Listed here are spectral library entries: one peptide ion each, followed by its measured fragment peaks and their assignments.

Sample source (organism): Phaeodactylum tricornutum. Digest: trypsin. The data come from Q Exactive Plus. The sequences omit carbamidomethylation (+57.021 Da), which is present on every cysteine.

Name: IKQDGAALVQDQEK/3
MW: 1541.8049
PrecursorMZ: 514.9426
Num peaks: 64
110.071 43
112.087 8
115.086 7 int(AA-CO)
120.081 25
129.065 8 int(GA)
129.102 100 y1-H2O
130.086 28 y1-NH3
136.075 59
141.066 5
141.102 11
143.081 8 int(AA)
143.118 14
147.112 28 y1
155.081 8
157.133 16 int(AL-CO)
158.092 7
159.076 12
167.092 10
169.097 5
173.128 13
175.118 28
183.112 7
185.127 8 int(AL)
185.164 15
204.134 5
212.103 4
213.087 10
223.106 7
226.081 8
227.066 9
228.134 13 int(VQ)
240.134 9
241.080 8
242.185 9 b2
244.093 30 int(QD)
258.106 5 int(QE)
258.143 14 y2-H2O
269.123 7
272.171 13
276.155 11 y2
354.139 8
355.123 22
372.149 16 int(QDQ)
386.201 14 y3-H2O
387.186 25 y3-NH3
404.211 14 y3
426.161 9
442.273 10
443.185 8
500.244 9
519.240 43 y4
571.282 17
599.273 11
613.331 19 b6
629.285 23 y5-H2O
630.271 48 y5-NH3
647.297 57 y5
666.348 8 b7-H2O
667.340 9 b7-NH3
684.364 55 b7
746.367 53 y6
751.378 8
797.449 18 b8
859.444 11 y7
ID confidence: high

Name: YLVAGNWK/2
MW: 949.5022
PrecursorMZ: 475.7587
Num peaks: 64
70.066 9
72.081 23 immonium V
74.060 2
84.045 4
84.081 5 immonium K-NH3
86.097 41 immonium L/I
87.055 3 immonium N
88.039 1
91.054 1
101.071 2 int(AG-CO)
102.055 3
110.071 3
115.086 1
119.049 1
120.080 9
129.065 1 int(AG)
129.102 7 y1-H2O
130.086 2 y1-NH3
136.075 100 immonium Y
143.117 4 int(VA-CO)
147.043 1
147.112 5 y1
158.092 1
159.076 2
159.091 9 immonium W
170.059 1
171.112 4 int(VA)
173.128 1
175.118 4
185.164 4 int(LV-CO)
187.107 3
199.179 1
201.122 1
204.135 1
213.158 2 int(LV)
228.133 1 int(VAG)
243.108 6 int(AGN)
249.159 60 a2
273.133 2
277.153 18 b2
288.169 1
298.154 1
303.175 2
315.180 1 y2-H2O
316.163 2 y2-NH3
333.190 12 y2
342.175 4 int(VAGN)
374.212 2
401.191 4
429.185 2 int(AGNW)
430.207 2 y3-NH3
447.234 2 y3
469.215 1
483.233 2
487.226 2 y4-NH3
500.260 3
504.254 9 y4
511.228 2
528.254 2
558.266 2 y5-NH3
575.291 17 y5
657.333 2 y6-NH3
674.358 22 y6
787.441 4 y7
ID confidence: high

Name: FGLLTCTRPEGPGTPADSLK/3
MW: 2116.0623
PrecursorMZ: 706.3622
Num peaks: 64
147.112 51 y1
155.081 11 int(GP)
159.076 12 int(GT)
159.091 15
169.096 14 int(PA)
171.112 15 int(GL)
173.127 15 int(SL-CO)
175.119 35
177.102 15 a2
185.164 29
187.143 11 int(LT-CO)
197.128 14 int(LT-H2O)
199.180 21 int(LL-CO)
201.123 30 int(SL)
204.133 15
205.096 61 b2
207.112 9
212.102 10 int(GPG)
213.159 11
215.138 28 int(LT)
227.175 15 int(LL)
242.185 48 y2-H2O
243.131 11
258.143 12 y5-H2O++
260.195 19 y2
270.180 21
273.158 17
284.122 20 int(PEG)
318.180 60 b3
346.175 11
347.228 38 y3
353.143 12
371.154 13 int(PADS)
435.204 10
462.257 13 y4
516.277 10
588.347 10
597.313 14
630.344 49 y6
631.318 11
632.314 13
653.792 14
683.372 25
713.369 14 y14++
774.409 15
793.381 34 b7
834.905 13 y16-H2O++
843.907 100 y16++
885.464 10 y9
891.441 16 y17-H2O++
900.450 57 y17++
942.480 15 y10
944.510 27
956.422 11
956.989 10 y18++
985.502 23 y19++
1054.662 10
1057.468 20
1072.572 16
1143.608 44
1168.580 16 y12
1170.559 17
1193.611 10
1340.598 13
ID confidence: high

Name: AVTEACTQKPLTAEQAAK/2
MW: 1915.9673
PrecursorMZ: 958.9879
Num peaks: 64
143.117 15 a2
147.112 17 y1
171.076 15
171.112 17 b2
175.118 33
181.060 9
199.070 45
217.081 28
218.148 15 y2
230.112 24
231.096 17
262.150 42
272.159 17 b3
274.102 34
289.185 20 y3
302.134 21
310.101 29
328.113 34
346.123 47
367.124 23
383.191 20 b4-H2O
385.134 22
390.208 16
403.143 76
472.166 9
472.236 17 b5
477.241 26
490.179 8
573.210 24
591.285 52
617.326 8 y6
706.311 29
758.889 8 y14++
789.340 22
790.344 29
853.338 18
854.348 30
855.342 38
874.437 15
928.506 100 y9
945.438 29
946.445 42
947.439 46
1010.440 41
1011.435 54
1056.598 28 y10
1075.468 8
1131.500 33
1132.505 66
1196.498 36
1197.498 70
1199.489 9
1243.539 17
1261.555 15
1262.567 16
1285.695 9 y12
1286.715 17
1325.531 13
1326.561 21
1362.615 8
1363.598 14
1427.590 8
1445.727 15 y13
1446.746 16
ID confidence: high

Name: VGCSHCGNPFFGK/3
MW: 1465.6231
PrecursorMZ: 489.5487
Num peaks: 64
102.055 8
110.071 27 immonium H
113.071 6
115.086 9
120.081 59 immonium F
129.066 6
129.102 100 a2
130.065 15
130.086 25 y1-NH3
131.081 5
132.081 8
133.043 6 immonium C(cam)
136.075 58
141.102 7
143.117 68
147.112 31 y1
157.097 14 b2
157.133 7
158.092 8
159.076 7
159.091 30
170.060 6
175.118 49
185.164 7
186.123 10 y2-H2O
187.107 10 y2-NH3
187.144 19
197.128 7
200.139 8
201.122 6
204.133 44 y2
207.112 6
214.153 15
215.138 7
217.132 9
225.099 8
242.148 6
245.128 9
252.110 7
256.202 13
258.143 7
260.195 6
262.151 5
276.156 6
286.148 5
351.202 30 y3
432.256 16
435.650 7
442.149 6 int(GCSH)
444.209 8
497.725 8
532.242 6 y9++
545.340 9
595.321 17 y5
672.325 5
684.279 12 y12++
690.328 18
696.377 23
763.391 7
766.376 6
773.241 21
791.373 13
926.414 11 y8
1017.361 8
ID confidence: high